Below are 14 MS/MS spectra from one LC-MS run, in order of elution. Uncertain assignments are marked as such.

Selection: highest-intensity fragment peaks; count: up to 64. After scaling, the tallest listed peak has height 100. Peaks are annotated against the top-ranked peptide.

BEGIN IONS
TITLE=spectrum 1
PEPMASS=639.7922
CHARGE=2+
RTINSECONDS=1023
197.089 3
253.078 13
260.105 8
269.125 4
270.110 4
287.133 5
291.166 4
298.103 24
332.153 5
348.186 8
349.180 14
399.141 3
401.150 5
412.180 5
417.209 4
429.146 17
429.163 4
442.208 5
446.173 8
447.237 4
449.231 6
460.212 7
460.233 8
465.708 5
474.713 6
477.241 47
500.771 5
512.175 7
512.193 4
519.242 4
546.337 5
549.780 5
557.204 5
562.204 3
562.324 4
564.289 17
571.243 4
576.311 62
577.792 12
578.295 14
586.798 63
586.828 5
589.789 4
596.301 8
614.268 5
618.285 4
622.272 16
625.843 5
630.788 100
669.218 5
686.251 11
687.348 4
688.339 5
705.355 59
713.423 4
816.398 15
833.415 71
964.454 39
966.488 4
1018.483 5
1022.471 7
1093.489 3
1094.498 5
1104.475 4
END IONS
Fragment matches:
y3	349.18
y4	477.24
y5	576.31
y6	705.36
y7	833.42
y7++	417.21
y8	964.45
y9	1093.49
b3	446.17
b9	1104.48
y3-NH3	332.15
y4-NH3	460.21
y6-H2O	687.35
y6-NH3	688.34
y7-NH3	816.40
b2-NH3	298.10
b3-NH3	429.15
b4-NH3	557.20
b5-NH3	686.25
a2	287.13
precursor-H2O++	630.79
int. MQ	260.11
y9 13C	1094.50
Call: [Carbamidomethyl]-QEMQEVQSSR
Confidence in the match: 50%
Other contenders: QE[Carbamidomethyl]MQEVQSSR (25%); something else (25%)
Same sequence; the site is what is uncertain.

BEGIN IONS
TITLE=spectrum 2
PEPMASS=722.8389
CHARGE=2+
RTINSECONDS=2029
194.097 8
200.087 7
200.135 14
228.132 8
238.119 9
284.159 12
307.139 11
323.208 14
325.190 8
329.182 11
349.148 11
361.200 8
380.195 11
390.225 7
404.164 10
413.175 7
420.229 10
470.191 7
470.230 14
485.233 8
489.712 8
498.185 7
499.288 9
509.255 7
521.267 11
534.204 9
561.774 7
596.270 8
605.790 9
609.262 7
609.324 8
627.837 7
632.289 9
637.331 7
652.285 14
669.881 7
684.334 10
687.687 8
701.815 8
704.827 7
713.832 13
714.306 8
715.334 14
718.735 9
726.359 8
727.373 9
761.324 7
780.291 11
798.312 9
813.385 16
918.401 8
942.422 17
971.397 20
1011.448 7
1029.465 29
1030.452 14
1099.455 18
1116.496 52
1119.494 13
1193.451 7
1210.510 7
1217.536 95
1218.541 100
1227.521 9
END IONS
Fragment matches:
y2	307.14
y3	420.23
y4	521.27
y5	684.33
y6	813.39
y7	942.42
y8	1029.47
y9	1116.50
y10	1217.54
y10++	609.26
b2	228.13
b3	329.18
b6	632.29
b7	761.32
y8-H2O	1011.45
y9-NH3	1099.46
b5-H2O	485.23
precursor-H2O++	713.83
y10 13C	1218.54
Call: [Carbamidomethyl]-GITSSEEYTLC[Carbamidomethyl]K
Confidence in the match: 70%
Other contenders: something else (30%)

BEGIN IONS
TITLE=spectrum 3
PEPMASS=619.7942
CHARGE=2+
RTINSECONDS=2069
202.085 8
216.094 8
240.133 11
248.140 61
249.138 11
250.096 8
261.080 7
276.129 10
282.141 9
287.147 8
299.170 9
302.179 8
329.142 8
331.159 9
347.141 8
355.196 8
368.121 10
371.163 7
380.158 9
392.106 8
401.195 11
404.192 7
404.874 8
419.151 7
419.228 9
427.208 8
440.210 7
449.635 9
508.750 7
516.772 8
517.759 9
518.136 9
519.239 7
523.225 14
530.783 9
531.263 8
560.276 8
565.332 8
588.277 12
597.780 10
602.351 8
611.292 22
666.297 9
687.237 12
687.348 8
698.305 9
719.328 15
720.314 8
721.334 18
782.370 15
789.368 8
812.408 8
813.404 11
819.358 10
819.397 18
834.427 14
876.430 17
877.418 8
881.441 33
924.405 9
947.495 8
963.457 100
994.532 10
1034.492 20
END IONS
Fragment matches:
y5	602.35
y7	819.40
y8	876.43
y9	963.46
y10	1034.49
y10++	517.76
b2	276.13
y7-H2O++	401.20
y10-H2O++	508.75
a2	248.14
precursor-NH3++	611.29
Call: [Carbamidomethyl]-FASGGC[Carbamidomethyl]DNLIK
Confidence in the match: 85%
Other contenders: something else (15%)
Precursor mass error: -1.8 ppm; Matched intensity: 35%; Order not shown by the fragments: G5-C6, D7-K11

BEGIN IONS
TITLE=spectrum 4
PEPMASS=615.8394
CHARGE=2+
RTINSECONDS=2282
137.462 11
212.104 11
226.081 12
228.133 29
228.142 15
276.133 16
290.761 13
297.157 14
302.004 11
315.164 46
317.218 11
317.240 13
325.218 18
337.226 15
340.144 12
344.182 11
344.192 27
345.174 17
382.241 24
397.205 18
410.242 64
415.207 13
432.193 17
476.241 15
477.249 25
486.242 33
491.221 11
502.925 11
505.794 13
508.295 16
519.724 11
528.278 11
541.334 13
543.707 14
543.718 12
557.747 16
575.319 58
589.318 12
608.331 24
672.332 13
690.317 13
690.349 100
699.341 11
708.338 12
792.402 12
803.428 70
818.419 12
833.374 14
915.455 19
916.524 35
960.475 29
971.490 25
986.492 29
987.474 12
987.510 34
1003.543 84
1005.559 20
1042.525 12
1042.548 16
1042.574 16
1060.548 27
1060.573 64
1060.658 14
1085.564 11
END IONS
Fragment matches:
y4	476.24
y5	575.32
y6	690.35
y7	803.43
y8	916.52
y9	1003.54
y10	1060.57
b2	228.13
b3	315.16
b5	541.33
y3-H2O	344.19
y3-NH3	345.17
y6-H2O	672.33
y10-H2O	1042.55
b3-H2O	297.16
b4-H2O	410.24
Call: [Carbamidomethyl]-IGSLIDVNQSK
Confidence in the match: 90%
Precursor mass error: +2.2 ppm; Matched intensity: 46%; Order not shown by the fragments: N8-K11

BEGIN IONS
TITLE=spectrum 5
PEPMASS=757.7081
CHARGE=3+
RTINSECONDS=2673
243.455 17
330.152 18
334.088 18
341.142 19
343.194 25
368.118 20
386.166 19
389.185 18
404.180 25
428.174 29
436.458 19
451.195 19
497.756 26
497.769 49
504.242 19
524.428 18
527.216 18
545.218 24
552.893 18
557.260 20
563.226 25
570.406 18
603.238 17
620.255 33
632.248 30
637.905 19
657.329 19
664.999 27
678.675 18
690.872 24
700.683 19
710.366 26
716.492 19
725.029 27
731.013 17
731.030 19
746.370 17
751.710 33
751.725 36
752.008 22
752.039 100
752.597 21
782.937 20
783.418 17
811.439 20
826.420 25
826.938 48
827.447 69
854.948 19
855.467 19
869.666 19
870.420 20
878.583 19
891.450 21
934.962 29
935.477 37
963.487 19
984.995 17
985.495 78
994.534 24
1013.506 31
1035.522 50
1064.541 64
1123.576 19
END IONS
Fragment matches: -
Call: unidentified

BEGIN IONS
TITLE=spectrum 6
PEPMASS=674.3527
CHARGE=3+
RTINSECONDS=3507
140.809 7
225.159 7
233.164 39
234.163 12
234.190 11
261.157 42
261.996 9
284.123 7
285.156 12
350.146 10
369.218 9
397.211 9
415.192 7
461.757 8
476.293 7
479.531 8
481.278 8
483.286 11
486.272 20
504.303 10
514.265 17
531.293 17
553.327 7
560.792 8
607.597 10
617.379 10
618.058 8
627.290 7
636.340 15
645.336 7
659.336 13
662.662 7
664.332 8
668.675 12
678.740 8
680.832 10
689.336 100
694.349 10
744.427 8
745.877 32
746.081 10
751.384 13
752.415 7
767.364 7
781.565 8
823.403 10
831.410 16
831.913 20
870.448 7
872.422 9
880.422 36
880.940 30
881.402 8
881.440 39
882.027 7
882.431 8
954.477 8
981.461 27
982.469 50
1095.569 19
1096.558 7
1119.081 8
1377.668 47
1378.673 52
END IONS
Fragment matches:
y4	636.34
y5	751.38
y6	880.42
y7	981.46
y11	1377.67
y11++	689.34
y12++	745.88
y14++	831.41
y15++	880.94
y16++	954.48
b2	261.16
b5	531.29
y11-NH3++	680.83
y15-NH3++	872.42
b5-NH3	514.27
a2	233.16
precursor-NH3+++	668.68
int. PAD	284.12
int. GNL	285.16
int. LPAD	397.21
y14++ 13C	831.91
y15++ 13C	881.44
y11 13C	1378.67
Call: LFVGNLPADITEDE[Carbamidomethyl]FKR
Confidence in the match: 50%
Other contenders: LFVGNLPADITEDEFK[Carbamidomethyl]R (20%); something else (30%)
Same sequence; the site is what is uncertain.

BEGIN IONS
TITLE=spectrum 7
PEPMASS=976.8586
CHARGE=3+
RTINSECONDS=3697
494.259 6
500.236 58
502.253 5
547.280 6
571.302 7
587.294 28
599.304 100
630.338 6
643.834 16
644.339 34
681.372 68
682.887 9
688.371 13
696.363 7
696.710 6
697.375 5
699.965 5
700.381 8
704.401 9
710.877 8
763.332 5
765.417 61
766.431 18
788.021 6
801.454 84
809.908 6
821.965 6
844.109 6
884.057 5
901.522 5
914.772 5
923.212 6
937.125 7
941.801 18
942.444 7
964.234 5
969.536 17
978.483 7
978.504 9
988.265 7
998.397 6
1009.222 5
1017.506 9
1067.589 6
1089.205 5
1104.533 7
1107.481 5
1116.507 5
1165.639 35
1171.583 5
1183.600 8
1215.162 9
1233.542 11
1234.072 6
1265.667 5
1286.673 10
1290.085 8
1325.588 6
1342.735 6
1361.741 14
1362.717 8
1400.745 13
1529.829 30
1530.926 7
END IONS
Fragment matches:
y13	1361.74
y13++	681.37
y15	1529.83
y15++	765.42
y16++	821.97
y23++	1165.64
y24++	1215.16
b4	500.24
b5	599.30
b6	696.36
b12	1286.67
Call: [Carbamidomethyl]-LAEEVPPPPEGLIPAPPVPETTPTPPTK
Confidence in the match: 30%
Other contenders: something else (70%)

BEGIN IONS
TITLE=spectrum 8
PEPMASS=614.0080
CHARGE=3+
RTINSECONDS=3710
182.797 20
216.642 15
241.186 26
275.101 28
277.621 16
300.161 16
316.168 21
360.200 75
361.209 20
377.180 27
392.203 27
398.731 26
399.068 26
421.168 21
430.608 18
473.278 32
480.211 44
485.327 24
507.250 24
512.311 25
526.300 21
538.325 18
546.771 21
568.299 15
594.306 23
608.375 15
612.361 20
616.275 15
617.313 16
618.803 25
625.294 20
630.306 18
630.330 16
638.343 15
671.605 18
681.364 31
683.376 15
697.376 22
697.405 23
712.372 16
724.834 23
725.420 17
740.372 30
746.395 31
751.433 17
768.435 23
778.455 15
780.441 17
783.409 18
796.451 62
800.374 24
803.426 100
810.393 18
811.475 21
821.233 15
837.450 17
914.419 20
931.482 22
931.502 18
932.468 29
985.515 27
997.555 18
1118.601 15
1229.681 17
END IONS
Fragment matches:
y3	360.20
y4	473.28
y7	746.40
y8	803.43
y9	931.48
b5	512.31
b7	725.42
b8	796.45
b8-H2O	778.46
Call: VLVAEVNALQGMAAIGQR
Confidence in the match: 90%
Precursor mass error: -0.8 ppm; Matched intensity: 25%; Order not shown by the fragments: V1-E5, V6-N7, M12-A14, G16-R18

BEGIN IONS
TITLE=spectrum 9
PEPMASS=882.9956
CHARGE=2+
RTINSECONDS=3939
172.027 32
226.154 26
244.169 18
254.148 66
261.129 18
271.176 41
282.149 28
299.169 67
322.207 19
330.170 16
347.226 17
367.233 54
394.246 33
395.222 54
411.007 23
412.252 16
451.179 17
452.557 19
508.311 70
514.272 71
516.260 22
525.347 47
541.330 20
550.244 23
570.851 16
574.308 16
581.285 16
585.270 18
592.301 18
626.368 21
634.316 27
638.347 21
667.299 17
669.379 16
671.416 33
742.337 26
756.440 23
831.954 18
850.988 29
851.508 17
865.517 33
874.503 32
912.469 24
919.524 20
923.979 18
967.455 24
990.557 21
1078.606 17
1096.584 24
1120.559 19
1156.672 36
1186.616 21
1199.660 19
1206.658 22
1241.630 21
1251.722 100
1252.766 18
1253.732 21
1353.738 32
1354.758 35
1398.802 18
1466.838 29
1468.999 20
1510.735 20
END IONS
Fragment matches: -
Call: unidentified

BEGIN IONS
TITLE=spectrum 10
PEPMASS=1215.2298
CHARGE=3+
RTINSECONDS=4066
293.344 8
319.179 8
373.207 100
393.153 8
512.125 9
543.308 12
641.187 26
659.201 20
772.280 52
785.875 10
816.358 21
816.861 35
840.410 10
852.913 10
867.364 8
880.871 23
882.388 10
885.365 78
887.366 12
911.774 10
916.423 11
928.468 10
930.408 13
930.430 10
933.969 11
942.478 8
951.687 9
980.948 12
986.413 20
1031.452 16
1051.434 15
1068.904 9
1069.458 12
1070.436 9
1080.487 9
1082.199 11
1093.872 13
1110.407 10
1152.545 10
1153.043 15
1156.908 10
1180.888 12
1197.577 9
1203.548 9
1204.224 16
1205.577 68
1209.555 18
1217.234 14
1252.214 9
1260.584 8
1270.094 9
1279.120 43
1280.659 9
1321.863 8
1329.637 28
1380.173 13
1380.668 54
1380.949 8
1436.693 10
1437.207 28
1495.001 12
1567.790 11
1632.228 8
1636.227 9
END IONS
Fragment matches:
y3	373.21
y5	543.31
y8	916.42
y9	1031.45
y14++	816.36
y15++	880.87
y16++	930.41
y17++	980.95
y21++	1205.58
y22++	1279.12
y23++	1329.64
y24++	1380.17
y25++	1436.69
b5	512.13
b6	659.20
b7	772.28
b8	885.37
b9	986.41
b17++	942.48
b29++	1636.23
y22-H2O++	1270.09
b6-H2O	641.19
b8-H2O	867.36
b10-H2O	1069.46
b17-NH3++	933.97
precursor-NH3+++	1209.56
y14++ 13C	816.86
Call: C[Trioxidation]SEGSFLLTTFPRPVTVEPM[Oxidation]DQLDDEEGLPEK
Confidence in the match: 35%
Other contenders: something else (65%)

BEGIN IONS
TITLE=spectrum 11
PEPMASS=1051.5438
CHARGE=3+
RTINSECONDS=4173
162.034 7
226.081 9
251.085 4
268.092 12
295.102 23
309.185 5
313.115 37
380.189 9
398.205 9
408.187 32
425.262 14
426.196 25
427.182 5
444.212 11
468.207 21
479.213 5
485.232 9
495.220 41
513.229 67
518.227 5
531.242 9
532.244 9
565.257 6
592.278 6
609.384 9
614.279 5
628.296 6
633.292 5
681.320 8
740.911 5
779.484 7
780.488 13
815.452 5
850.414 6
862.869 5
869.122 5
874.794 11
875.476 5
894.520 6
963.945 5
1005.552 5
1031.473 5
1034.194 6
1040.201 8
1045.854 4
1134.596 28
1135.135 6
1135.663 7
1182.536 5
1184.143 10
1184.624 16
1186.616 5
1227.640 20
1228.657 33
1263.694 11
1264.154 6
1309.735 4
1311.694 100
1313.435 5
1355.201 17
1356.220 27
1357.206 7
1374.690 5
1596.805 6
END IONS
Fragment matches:
y3	425.26
y5	609.38
y7	779.48
y8	894.52
y10	1135.66
y12	1309.74
y22++	1134.60
y23++	1184.14
y24++	1227.64
y26++	1311.69
y27++	1355.20
b4	444.21
b5	531.24
b6	628.30
y9-NH3	1005.55
b2-H2O	226.08
b3-H2O	313.12
b4-H2O	426.20
b5-H2O	513.23
b7-H2O	681.32
precursor-NH3+++	1045.85
Call: [Carbamidomethyl]-EGSLSPASVGSDTLSDLGISSLQDGLALHIR
Confidence in the match: 35%
Other contenders: something else (65%)

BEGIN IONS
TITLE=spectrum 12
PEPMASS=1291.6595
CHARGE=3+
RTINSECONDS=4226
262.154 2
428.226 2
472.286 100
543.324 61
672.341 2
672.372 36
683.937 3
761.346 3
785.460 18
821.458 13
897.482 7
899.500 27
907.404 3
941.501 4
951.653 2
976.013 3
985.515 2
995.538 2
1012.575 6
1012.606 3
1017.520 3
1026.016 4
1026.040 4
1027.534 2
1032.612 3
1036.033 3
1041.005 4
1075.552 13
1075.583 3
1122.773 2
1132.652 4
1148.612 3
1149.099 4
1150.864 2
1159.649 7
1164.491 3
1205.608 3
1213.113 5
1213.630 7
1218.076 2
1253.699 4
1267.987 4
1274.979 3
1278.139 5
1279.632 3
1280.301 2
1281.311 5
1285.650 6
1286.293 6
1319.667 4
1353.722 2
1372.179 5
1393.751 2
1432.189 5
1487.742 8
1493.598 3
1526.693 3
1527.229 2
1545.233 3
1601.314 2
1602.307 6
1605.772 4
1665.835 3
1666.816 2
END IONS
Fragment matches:
y2	262.15
y4	472.29
y5	543.32
y6	672.37
y7	785.46
y8	899.50
y9	1012.58
y10	1159.65
y11	1319.67
b7	821.46
b10	1132.65
b13	1393.75
b17++	897.48
b22++	1148.61
b23++	1213.11
b27++	1487.74
b29++	1601.31
b30++	1665.84
y9-NH3	995.54
b20-H2O++	1026.02
b21-H2O++	1075.55
precursor-H2O+++	1285.65
Call: LLISH[Carbamidomethyl]EAPLTGGFASEISSTVQEEC[Carbamidomethyl]FLNLEAPISR
Confidence in the match: 15%
Other contenders: [Carbamidomethyl]-LLISHEAPLTGGFASEISSTVQEEC[Carbamidomethyl]FLNLEAPISR (10%); something else (75%)
Same sequence; the site is what is uncertain.

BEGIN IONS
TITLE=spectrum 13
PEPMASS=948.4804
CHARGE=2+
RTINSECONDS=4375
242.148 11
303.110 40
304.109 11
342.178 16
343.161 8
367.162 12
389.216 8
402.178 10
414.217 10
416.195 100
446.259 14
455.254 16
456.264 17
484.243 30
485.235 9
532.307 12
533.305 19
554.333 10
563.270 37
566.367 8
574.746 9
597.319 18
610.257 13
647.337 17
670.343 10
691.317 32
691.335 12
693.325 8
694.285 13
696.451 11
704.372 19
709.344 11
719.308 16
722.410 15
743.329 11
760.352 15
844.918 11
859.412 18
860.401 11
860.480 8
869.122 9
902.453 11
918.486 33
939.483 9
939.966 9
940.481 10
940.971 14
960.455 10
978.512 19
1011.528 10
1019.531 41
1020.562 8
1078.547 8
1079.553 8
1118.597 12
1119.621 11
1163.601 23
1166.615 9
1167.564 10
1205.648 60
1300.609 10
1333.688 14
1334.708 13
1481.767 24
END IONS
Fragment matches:
y5	532.31
y6	647.34
y9	918.49
y10	1019.53
y11	1118.60
y13	1333.69
b2	303.11
b3	416.20
b5	691.32
b7-H2O	859.41
b7-NH3	860.40
b8-H2O	960.46
precursor-NH3++	939.97
int. LDN	343.16
int. LFQ	389.22
Call: [Carbamidomethyl]-MNLFQSVTSALDNSLAK
Confidence in the match: 75%
Other contenders: something else (25%)

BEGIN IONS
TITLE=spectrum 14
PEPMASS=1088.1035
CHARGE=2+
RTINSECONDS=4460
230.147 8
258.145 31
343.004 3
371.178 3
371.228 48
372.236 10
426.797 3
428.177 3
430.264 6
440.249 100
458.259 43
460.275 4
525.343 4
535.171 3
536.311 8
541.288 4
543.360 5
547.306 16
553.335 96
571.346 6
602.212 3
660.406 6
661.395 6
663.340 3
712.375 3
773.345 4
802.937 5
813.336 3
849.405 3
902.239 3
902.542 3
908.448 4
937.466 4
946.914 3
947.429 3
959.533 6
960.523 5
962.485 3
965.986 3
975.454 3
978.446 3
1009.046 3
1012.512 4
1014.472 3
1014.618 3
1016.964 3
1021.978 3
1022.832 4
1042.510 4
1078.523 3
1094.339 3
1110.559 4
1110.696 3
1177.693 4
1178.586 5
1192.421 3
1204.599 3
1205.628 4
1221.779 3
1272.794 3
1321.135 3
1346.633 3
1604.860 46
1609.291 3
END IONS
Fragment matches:
y4	460.28
y5	547.31
y6	660.41
y9	1014.62
y10	1177.69
y14	1604.86
y14++	802.94
y17++	959.53
b2	258.15
b3	371.23
b4	458.26
b5	571.35
b4-H2O	440.25
b5-H2O	553.34
a2	230.15
a4	430.26
int. PNTD	428.18
Call: [Carbamidomethyl]-SLLSIPNTDYIQLLSEIAK
Confidence in the match: 75%
Other contenders: something else (25%)

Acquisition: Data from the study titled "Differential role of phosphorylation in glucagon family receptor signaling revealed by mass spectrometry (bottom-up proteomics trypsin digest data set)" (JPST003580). Organism of origin: Homo sapiens. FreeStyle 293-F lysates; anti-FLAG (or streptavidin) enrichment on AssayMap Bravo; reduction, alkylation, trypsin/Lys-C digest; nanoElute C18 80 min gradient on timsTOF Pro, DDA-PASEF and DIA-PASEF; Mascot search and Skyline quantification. Conditions of this sample: strain: FreeStyle 293-F; material: cells; treatment: biotinylated GCGR antagonist; dose: 1 µM; time: 10 min. Proteolysis: trypsin.